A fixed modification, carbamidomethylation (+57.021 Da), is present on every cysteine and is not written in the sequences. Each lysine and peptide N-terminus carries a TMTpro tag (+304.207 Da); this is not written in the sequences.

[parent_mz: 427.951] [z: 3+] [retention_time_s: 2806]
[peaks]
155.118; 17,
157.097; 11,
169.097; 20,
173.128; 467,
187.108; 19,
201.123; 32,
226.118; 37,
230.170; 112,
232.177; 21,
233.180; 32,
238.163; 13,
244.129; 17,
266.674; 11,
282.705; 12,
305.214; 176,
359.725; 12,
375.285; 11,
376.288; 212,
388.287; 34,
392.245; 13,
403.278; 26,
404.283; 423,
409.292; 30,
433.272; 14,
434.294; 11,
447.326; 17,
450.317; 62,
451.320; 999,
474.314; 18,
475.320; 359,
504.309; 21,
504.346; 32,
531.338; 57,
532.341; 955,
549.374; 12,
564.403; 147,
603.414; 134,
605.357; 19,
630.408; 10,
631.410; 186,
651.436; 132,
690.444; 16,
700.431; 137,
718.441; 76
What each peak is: 451.32 = y1 +K, 564.40 = y2 +L, 282.71 = y2++, 651.44 = y3 +S, 404.28 = b1 +V, 475.32 = b2 +A, 532.34 = b3 +G, 631.41 = b4 +V, 718.44 = b5 +S, 434.29 = y1-NH3, 700.43 = b5-H2O, 376.29 = a1, 447.33 = a2, 504.35 = a3, 603.41 = a4, 690.44 = a5, 157.10 = internal GV, 169.10 = internal VS-H2O, 173.13 = internal SL-CO, 187.11 = internal VS, 201.12 = internal SL, 226.12 = internal GVS-H2O, 244.13 = internal GVS, 305.21 = tag ion
Best hit: VAGVSLK - tentative; else VAGSVLK - speculative
These differ by one swap of neighbours.
Neutral mass: 1280.831 Da

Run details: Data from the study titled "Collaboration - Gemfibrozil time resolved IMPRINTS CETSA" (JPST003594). The sample is from Homo sapiens. PC3 cells treated with gemfibrozil or DMSO, heat-challenged at several temperatures, soluble proteins digested, TMT16 labelled and pooled per temperature, fractionated offline, analysed on a Q Exactive. Experimental condition: strain: PC3; fraction: 17. The enzyme used for digestion was trypsin. Which instrument and fragmentation? Q Exactive and HCD.